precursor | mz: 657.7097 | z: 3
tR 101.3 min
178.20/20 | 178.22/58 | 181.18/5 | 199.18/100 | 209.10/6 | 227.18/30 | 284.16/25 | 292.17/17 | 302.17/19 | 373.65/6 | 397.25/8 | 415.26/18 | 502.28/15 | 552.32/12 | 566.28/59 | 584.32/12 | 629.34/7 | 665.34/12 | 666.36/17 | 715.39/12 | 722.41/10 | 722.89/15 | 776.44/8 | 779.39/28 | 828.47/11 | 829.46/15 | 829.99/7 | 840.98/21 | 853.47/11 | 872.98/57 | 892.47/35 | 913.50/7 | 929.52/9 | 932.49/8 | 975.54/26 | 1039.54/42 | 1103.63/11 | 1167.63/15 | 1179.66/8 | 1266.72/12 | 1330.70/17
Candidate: LISTLIYKFLNVPM[Oxidation]FR [0.99]
Mods: oxidation on M14
Calculated monoisotopic mass: 1970.1063 Da
Mass error: +0.5 ppm
Taxon: Homo sapiens
Precursor neutral mass: 1970.107 Da
Residues the ladder does not order: P13-R16
Fragment annotation:
199.18	a2
566.28	y4
872.98	y14++
1039.54	y8
892.47	y7
227.18	b2
779.39	y6
975.54	y8-CH4SO
284.16	int IST-H2O
840.98	y14-CH4SO++
302.17	int IST
415.26	b4
292.17	int YK
1330.70	y10
502.28	y4-CH4SO
1167.63	y9
829.46	y13++
552.32	y9-CH4SO++
715.39	y6-CH4SO
584.32	y9++
665.34	y5
828.47	y7-CH4SO
929.52	y15++
397.25	b4-H2O

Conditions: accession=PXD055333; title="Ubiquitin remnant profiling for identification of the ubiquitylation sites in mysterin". Taxon: Homo sapiens. Recorded for this sample: strain: HEK293T; material: cells; genotype: mysterin RING finger and RZ finger mutant (H4014N/H4509A) overexpression; extract: K-ε-GG ubiquitin remnant peptide enrichment. The protease here was trypsin. For these measurements the instrument was Orbitrap Fusion Lumos and fragmentation was done by HCD.